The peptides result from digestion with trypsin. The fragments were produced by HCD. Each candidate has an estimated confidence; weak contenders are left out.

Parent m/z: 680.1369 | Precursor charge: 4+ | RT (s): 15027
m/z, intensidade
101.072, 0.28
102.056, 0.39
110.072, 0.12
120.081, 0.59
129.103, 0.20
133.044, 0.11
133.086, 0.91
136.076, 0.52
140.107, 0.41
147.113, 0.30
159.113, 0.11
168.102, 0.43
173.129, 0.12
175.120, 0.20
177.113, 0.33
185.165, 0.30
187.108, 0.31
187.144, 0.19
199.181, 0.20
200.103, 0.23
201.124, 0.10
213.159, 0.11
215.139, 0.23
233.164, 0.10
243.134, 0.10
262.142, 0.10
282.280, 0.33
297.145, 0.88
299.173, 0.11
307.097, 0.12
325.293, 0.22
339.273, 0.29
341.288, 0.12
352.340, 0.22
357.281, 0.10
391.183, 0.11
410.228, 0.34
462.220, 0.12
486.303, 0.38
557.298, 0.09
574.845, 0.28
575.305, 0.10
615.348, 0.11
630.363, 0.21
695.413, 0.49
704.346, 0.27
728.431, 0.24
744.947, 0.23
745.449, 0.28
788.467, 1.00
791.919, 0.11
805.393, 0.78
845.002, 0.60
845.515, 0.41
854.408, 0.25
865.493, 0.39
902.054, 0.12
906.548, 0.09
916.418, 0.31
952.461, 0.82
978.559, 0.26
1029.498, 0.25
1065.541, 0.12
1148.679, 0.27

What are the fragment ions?
175.120,y1
486.303,y4
615.348,y5
728.431,y6
865.493,y7
978.559,y8
1148.679,y10
574.845,y10(2+)
695.413,y12(2+)
744.947,y13(2+)
788.467,y14(2+)
845.002,y15(2+)
187.108,b2
916.418,b9
1029.498,b10
299.173,y5-18(2+)
630.363,y11-17(2+)
159.113,a2
101.072,immonium Q
102.056,immonium E
110.072,immonium H
133.044,immonium C(cam)
745.449,y13(2+) M+1

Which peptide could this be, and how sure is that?
- VSC(+57.02)SPVSAQLLSVLQGLLHLEPTLR	almost certain

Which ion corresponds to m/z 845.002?
The identity of the m/z 845.002 peak is y15(2+): the last 15 residues (LSVLQGLLHLEPTLR), charge 2+.

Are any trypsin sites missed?
Zero.